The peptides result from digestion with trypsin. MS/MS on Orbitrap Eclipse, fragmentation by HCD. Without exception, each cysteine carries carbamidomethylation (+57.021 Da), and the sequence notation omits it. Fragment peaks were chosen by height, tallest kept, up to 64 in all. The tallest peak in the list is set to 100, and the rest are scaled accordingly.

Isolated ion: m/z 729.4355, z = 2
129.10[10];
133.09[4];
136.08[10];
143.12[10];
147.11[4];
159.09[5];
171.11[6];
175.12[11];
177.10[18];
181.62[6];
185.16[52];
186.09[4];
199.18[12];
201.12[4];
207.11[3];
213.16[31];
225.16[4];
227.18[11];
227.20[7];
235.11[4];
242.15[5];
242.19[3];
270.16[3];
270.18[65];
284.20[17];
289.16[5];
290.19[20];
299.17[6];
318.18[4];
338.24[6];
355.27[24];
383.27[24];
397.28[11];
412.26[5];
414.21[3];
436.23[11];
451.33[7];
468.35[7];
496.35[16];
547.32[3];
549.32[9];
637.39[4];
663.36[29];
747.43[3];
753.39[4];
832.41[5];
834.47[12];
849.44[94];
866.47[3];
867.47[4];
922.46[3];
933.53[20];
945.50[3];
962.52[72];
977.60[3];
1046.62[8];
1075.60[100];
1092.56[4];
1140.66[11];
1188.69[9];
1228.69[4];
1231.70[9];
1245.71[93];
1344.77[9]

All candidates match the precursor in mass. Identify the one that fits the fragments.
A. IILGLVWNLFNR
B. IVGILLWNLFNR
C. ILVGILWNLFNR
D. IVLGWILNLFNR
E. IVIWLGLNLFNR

It's B: IVGILLWNLFNR. Matched ions (b and y): 10 for A, 15 for B, 13 for C, 10 for D and 8 for E.

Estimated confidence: 0.99
Fragment ions: 1075.60 -> y8, 849.44 -> y6, 1245.71 -> y10, 962.52 -> y7, 270.18 -> b3, 185.16 -> a2, 213.16 -> b2, 663.36 -> y5, 355.27 -> a4, 383.27 -> b4, 284.20 -> int(GIL), 496.35 -> b5, 199.18 -> int(IL-CO), 175.12 -> y1, 436.23 -> y3, 227.18 -> int(IL), 397.28 -> int(GILL), 143.12 -> int(GI-CO), 549.32 -> y4, 1188.69 -> y9, 1344.77 -> y11, 468.35 -> a5, 171.11 -> int(GI), 159.09 -> imm. W, 832.41 -> y6-NH3, 289.16 -> y2, 1228.69 -> y10-NH3, 945.50 -> y7-NH3, 414.21 -> int(LWN), 242.19 -> a3